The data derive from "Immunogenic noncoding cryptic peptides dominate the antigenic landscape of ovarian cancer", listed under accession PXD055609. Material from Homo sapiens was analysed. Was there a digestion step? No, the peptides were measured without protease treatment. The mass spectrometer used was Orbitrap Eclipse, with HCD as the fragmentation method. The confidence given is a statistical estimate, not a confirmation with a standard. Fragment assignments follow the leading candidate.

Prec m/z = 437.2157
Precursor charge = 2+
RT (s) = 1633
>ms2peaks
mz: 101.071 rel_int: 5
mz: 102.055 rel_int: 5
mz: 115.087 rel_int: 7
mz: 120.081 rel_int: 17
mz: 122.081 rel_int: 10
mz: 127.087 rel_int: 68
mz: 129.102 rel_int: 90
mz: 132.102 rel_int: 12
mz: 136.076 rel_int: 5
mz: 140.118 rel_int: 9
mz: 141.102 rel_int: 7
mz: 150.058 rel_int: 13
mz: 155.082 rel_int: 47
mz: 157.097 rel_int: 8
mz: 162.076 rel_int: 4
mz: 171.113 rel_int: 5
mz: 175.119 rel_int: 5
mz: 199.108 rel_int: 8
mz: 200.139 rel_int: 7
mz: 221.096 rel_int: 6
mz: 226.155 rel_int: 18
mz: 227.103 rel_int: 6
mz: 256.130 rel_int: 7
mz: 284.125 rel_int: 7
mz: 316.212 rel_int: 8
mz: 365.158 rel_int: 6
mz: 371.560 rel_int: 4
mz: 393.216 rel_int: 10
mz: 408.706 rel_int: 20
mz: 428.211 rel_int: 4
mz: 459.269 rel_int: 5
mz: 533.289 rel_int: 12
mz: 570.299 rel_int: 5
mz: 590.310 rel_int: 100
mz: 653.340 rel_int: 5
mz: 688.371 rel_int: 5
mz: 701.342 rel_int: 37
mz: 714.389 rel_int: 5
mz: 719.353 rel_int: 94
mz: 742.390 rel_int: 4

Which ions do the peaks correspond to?
- y(6), 590.310
- y(7), 719.353
- a(2), 127.087
- b(2), 155.082
- y(7)-18, 701.342
- y(8)^2, 408.706
- y(1), 150.058
- y(5), 533.289
- int PE-28, 199.108
- a(3), 256.130
- b(3), 284.125
- int PE, 227.103
- y(2), 221.096
- int VA, 171.113
- b(7), 653.340
- imm(E), 102.055
- precursor-18^2, 428.211

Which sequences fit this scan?
GPEGGRVAM
Assignment confidence: 0.99
Runners-up: none close

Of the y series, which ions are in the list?
y1, y2, y5, y6, y7 and y8.

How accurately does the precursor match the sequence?
Error in ppm: -0.7 (calculated m/z 437.2160).

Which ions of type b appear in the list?
b2, b3 and b7.

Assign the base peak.
The identity of the m/z 590.310 peak is y(6): the last 6 residues (GGRVAM), charge 1+.